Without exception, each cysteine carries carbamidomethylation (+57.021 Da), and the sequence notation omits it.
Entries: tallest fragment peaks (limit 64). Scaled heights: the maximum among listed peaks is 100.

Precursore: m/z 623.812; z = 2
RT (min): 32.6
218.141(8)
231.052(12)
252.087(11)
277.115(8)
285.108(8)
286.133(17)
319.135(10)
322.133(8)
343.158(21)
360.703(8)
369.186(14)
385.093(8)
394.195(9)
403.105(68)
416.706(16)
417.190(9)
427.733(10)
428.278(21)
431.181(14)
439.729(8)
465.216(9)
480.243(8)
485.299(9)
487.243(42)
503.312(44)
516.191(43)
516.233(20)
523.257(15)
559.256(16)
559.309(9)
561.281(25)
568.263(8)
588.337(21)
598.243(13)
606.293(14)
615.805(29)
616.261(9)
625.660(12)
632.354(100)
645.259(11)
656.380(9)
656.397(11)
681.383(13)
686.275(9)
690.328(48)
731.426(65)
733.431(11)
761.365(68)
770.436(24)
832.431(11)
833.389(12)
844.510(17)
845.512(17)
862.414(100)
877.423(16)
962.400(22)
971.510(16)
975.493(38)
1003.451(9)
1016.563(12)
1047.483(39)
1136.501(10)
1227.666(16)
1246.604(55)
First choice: DDGDLVEGTVVK
Est. probability: 85%
Alternative assignments: anything else, 15%
PTMs: none; Formula: C52H87N13O22; Calculated monoisotopic mass: 1245.6089 Da; Explained intensity: 33%; Backbone bonds with an ion: 5 of 11; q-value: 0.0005; Measured neutral mass: 1245.609 Da; Peptide ends: one end was not made by the enzyme; Order not shown by the fragments: G3-D4, G8-K12
Fragment assignments:
385.093 b4-H2O
403.105 b4
428.278 y4-H2O
485.299 y5-H2O
503.312 y5
516.191 b5
632.354 y6
731.426 y7
844.510 y8
845.512 y8+i
1016.563 y10
1246.604 p

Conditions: Enzyme: trypsin.